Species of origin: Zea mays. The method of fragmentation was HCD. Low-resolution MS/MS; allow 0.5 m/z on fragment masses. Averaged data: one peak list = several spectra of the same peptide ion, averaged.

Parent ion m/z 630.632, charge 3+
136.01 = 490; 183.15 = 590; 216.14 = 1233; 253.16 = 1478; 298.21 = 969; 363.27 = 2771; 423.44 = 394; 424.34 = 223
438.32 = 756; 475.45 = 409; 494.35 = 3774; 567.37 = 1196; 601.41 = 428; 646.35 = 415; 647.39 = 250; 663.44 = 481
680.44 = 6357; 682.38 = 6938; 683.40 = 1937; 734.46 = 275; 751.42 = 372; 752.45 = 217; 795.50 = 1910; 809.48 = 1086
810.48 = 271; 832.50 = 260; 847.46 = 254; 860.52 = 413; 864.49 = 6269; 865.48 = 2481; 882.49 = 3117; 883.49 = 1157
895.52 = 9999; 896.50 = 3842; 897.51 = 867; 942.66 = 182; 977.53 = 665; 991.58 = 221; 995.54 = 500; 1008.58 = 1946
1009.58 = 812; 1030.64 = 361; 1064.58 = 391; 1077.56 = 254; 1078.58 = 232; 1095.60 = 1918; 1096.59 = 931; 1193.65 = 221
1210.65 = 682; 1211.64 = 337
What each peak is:
- y(3) +STR, 363.27
- y(4) +M, 494.35
- y(5) +W, 680.44
- y(7) +SQ, 895.52
- y(8) +I, 1008.58
- y(9) +S, 1095.60
- b(2) +HD, 253.16
- b(6), 567.37
- b(7) +D, 682.38
- b(8) +L, 795.50
- b(9) +S, 882.49
- b(10) +I, 995.54
- b(12) +SQ, 1210.65
- y(5)-NH3, 663.44
- y(8)-NH3, 991.58
- y(9)-H2O, 1077.56
- b(9)-H2O, 864.49
- b(10)-H2O, 977.53
- b(11)-H2O, 1064.58
- b(12)-NH3, 1193.65
- a(5), 438.32
- b(7) iso1, 683.40
- b(9)-H2O iso1, 865.48
- b(9) iso1, 883.49
- y(7) iso1, 896.50
- y(8) iso1, 1009.58
- y(9) iso1, 1096.59
- b(12) iso1, 1211.64
Proposed peptide: HDGGVTDLSISQWMSTR
Estimated confidence: very strong
Alternative assignments: nothing close
PTMs: none
Explained intensity: 86%
Stretches of unproven order: H1-D2, G3-T6, S11-Q12, S15-R17